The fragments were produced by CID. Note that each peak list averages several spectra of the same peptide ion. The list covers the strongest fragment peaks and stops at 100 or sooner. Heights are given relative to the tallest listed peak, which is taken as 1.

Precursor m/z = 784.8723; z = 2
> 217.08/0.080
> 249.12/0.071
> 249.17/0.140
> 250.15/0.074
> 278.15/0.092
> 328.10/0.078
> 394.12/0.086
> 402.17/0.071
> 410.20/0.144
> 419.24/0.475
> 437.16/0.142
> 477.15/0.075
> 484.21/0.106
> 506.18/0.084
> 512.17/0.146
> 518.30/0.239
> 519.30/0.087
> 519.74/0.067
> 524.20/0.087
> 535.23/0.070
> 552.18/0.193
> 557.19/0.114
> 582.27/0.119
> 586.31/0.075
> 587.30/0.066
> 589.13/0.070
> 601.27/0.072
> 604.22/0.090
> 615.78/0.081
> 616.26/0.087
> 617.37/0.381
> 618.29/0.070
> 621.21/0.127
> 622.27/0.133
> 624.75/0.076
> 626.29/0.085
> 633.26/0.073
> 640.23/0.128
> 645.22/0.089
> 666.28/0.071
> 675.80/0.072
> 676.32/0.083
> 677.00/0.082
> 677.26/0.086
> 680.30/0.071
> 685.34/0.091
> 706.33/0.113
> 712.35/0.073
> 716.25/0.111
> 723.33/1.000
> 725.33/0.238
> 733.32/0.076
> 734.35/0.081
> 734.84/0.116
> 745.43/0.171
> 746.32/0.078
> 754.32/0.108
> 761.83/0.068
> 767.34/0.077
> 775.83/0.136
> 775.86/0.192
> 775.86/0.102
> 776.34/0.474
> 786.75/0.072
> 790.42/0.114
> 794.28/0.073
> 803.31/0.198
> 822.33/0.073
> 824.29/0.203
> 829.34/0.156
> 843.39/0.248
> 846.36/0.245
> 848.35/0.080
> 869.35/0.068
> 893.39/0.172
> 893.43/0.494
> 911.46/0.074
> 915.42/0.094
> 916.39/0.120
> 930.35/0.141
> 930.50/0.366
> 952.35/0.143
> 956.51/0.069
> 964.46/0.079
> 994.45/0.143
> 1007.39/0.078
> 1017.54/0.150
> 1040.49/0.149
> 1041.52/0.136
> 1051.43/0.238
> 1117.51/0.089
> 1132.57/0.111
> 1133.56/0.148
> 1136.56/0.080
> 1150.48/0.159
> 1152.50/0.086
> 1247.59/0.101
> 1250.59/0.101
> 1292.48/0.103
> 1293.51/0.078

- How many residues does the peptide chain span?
  Number of residues: 14.

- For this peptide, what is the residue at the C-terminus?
  That is arginine (R).

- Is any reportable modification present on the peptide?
  Negative.

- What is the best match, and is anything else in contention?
  TGYDDSGQQVVMLR [99%]

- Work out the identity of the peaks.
  internal YDD	394.12
y3	419.24
b4	437.16
y4	518.30
y4 iso1	519.30
a5	524.20
b5	552.18
y11-NH3++	615.78
y5	617.37
b6-H2O	621.21
y13-H2O++	725.33
y13++	734.35
y13++ iso1	734.84
y6	745.43
parent-H2O++	775.86
parent-NH3++	776.34
b8	824.29
y8	930.50
b9	952.35
y9	1017.54
b10	1051.43
y10	1132.57
y10 iso1	1133.56
b11	1150.48
y11	1247.59